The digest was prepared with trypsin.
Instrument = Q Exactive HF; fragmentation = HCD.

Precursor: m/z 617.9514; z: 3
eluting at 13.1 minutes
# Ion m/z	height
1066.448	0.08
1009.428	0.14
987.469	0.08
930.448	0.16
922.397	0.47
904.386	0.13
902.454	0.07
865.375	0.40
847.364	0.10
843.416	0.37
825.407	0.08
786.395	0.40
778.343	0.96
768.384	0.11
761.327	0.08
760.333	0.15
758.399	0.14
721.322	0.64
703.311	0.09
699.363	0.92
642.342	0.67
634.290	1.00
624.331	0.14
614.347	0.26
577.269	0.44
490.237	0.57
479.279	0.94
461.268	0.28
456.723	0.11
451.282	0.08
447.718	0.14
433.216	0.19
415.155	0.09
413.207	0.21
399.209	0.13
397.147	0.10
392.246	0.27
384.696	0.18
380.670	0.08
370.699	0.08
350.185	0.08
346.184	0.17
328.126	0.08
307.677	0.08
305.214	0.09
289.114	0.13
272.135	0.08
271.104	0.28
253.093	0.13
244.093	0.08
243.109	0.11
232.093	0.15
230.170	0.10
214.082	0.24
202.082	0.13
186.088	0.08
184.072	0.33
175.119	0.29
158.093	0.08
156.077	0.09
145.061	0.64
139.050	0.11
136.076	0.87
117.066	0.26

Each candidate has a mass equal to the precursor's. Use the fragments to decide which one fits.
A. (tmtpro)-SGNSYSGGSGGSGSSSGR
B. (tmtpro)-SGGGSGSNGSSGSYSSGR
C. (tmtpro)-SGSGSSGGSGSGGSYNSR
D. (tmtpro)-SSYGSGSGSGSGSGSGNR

Candidate D, (tmtpro)-SSYGSGSGSGSGSGSGNR. Count of matched b and y ions: 2 for A, 2 for B, 2 for C and 20 for D.

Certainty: near certain
Assignments: 175.119 [y1]; 346.184 [y3]; 433.216 [y4]; 490.237 [y5]; 577.269 [y6]; 634.290 [y7]; 721.322 [y8]; 778.343 [y9]; 865.375 [y10]; 922.397 [y11]; 1009.428 [y12]; 1066.448 [y13]; 392.246 [b1]; 479.279 [b2]; 642.342 [b3]; 699.363 [b4]; 786.395 [b5]; 843.416 [b6]; 930.448 [b7]; 987.469 [b8]; 158.093 [y1-NH3]; 272.135 [y2-NH3]; 703.311 [y8-H2O]; 760.333 [y9-H2O]; 380.670 [y9-H2O++]; 847.364 [y10-H2O]; 904.386 [y11-H2O]; 461.268 [b2-H2O]; 624.331 [b3-H2O]; 768.384 [b5-H2O]; 825.407 [b6-H2O]; 451.282 [a2]; 614.347 [a3]; 758.399 [a5]; 902.454 [a7]; 117.066 [internal GS-CO]; 145.061 [internal GS]; 184.072 [internal GSG-H2O]; 202.082 [internal GSG]; 214.082 [internal SGS-H2O]; 232.093 [internal SGS]; 289.114 [internal GSGS]; 136.076 [imm Y]; 305.214 [cleaved tag]